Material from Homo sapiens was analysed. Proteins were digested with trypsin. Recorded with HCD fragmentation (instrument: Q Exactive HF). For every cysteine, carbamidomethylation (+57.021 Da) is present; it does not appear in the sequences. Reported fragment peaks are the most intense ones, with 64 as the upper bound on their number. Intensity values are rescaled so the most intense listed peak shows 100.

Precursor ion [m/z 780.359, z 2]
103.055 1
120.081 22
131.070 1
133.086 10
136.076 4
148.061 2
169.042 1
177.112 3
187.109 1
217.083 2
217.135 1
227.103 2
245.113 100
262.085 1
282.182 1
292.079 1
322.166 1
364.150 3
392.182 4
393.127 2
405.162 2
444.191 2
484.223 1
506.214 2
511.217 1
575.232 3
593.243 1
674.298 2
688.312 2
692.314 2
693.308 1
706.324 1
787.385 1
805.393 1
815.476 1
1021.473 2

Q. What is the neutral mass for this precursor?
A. 1558.703 Da, the result of (m/z minus 1.00728) times 2.

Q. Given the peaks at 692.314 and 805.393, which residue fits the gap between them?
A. The difference is 113.079, which corresponds to leucine or isoleucine (L/I), residue mass 113.084.

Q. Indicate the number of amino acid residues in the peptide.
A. A total of 13 residues.

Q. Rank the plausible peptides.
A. {"VSLTCMITDFFPE": 0.99}

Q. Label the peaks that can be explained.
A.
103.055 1 ?
120.081 22 Imm-F
131.070 1 ?
133.086 10 ?
136.076 4 ?
148.061 2 y(1)
169.042 1 ?
177.112 3 ?
187.109 1 b(2)
217.083 2 internal TD
217.135 1 ?
227.103 2 y(2)-H2O
245.113 100 y(2)
262.085 1 internal TC
282.182 1 b(3)-H2O
292.079 1 internal CM
322.166 1 ?
364.150 3 internal TDF
392.182 4 y(3)
393.127 2 internal TCM
405.162 2 internal CMI
444.191 2 ?
484.223 1 ?
506.214 2 internal LTCM
511.217 1 internal TDFF
575.232 3 ?
593.243 1 ?
674.298 2 b(6)-H2O
688.312 2 ?
692.314 2 b(6)
693.308 1 ?
706.324 1 ?
787.385 1 b(7)-H2O
805.393 1 b(7)
815.476 1 ?
1021.473 2 b(9)

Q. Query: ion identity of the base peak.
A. The peak at m/z 245.113 is y(2): the last 2 residues (PE), charge 1+.

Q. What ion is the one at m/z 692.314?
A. The peak at m/z 692.314 is assigned to b(6), which represents the first 6 residues (VSLTCM), charge 1+.

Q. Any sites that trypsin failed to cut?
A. None.